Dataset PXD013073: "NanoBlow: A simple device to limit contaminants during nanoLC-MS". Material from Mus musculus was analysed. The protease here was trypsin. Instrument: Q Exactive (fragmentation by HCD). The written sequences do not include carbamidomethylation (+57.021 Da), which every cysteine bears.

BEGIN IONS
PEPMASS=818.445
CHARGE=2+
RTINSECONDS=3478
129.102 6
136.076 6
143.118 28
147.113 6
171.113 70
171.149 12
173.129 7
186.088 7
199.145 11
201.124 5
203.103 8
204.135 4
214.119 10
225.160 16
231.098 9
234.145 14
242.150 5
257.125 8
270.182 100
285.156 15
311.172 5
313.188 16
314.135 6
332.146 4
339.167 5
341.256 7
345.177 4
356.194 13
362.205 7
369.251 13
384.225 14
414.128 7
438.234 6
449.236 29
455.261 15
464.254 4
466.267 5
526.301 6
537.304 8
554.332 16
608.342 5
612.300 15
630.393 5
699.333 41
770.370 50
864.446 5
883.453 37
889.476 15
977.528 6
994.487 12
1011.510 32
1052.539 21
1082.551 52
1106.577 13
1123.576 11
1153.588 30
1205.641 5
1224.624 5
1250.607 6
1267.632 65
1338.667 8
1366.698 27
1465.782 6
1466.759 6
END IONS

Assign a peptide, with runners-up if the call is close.
AVVVNAAQLASYSQSK
Reliability: 99%

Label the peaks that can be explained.
| m/z | ion |
|---|---|
| 147.113 | y1 |
| 234.145 | y2 |
| 362.205 | y3 |
| 449.236 | y4 |
| 612.300 | y5 |
| 699.333 | y6 |
| 770.370 | y7 |
| 883.453 | y8 |
| 1011.510 | y9 |
| 1082.551 | y10 |
| 1153.588 | y11 |
| 1267.632 | y12 |
| 1366.698 | y13 |
| 171.113 | b2 |
| 270.182 | b3 |
| 369.251 | b4 |
| 554.332 | b6 |
| 129.102 | y1-H2O |
| 345.177 | y3-NH3 |
| 994.487 | y9-NH3 |
| 1250.607 | y12-NH3 |
| 466.267 | b5-NH3 |
| 537.304 | b6-NH3 |
| 608.342 | b7-NH3 |
| 143.118 | a2 |
| 341.256 | a4 |
| 171.149 | VV-CO internal |
| 186.088 | NA internal |
| 199.145 | VV internal |
| 214.119 | VN internal |
| 242.150 | QL internal |
| 257.125 | NAA internal |
| 285.156 | VNA internal |
| 313.188 | VVN internal |
| 356.194 | VNAA internal |
| 384.225 | VVNA internal |
| 136.076 | imm Y |
Further peaks fit a co-eluting peptide: DDNSVELTVAEGPYK (2+), giving y4 464.254, y8 864.446, y9 977.528, y10 1106.577, y11 1205.641